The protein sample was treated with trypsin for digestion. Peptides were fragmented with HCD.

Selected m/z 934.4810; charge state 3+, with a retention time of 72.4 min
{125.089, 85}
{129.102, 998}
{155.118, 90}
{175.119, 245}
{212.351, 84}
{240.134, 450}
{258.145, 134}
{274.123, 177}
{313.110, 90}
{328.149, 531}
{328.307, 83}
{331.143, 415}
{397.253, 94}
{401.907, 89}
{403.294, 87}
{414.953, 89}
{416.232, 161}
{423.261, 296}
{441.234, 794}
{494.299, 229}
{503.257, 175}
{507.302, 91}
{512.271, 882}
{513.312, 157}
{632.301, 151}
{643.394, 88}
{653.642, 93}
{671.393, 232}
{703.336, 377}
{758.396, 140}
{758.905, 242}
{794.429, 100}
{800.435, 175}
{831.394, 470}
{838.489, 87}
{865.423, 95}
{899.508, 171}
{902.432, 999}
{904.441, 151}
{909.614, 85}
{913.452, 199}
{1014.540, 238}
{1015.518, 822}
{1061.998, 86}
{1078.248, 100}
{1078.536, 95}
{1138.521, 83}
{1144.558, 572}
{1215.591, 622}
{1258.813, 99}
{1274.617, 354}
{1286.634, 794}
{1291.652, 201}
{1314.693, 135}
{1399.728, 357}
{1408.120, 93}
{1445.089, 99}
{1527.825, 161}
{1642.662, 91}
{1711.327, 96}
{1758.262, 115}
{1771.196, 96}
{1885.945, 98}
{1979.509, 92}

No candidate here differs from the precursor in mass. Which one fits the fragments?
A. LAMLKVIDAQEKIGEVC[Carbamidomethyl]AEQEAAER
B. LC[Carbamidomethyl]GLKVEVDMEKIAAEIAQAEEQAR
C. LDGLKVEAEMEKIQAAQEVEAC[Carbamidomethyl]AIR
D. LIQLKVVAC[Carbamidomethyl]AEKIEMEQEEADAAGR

Answer: B

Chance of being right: 99%
Fragment assignments: [(175.119, "y1"), (240.134, "internal-EK-H2O"), (258.145, "internal-EK"), (274.123, "b2"), (331.143, "b3"), (503.257, "y4"), (632.301, "y5"), (643.394, "a6"), (671.393, "b6"), (703.336, "y6"), (758.396, "b13++"), (800.435, "b7"), (831.394, "y7"), (899.508, "b8"), (902.432, "y8"), (1014.540, "b9"), (1015.518, "y9"), (1144.558, "y10"), (1215.591, "y11"), (1274.617, "b11"), (1286.634, "y12"), (1399.728, "y13"), (1527.825, "y14")]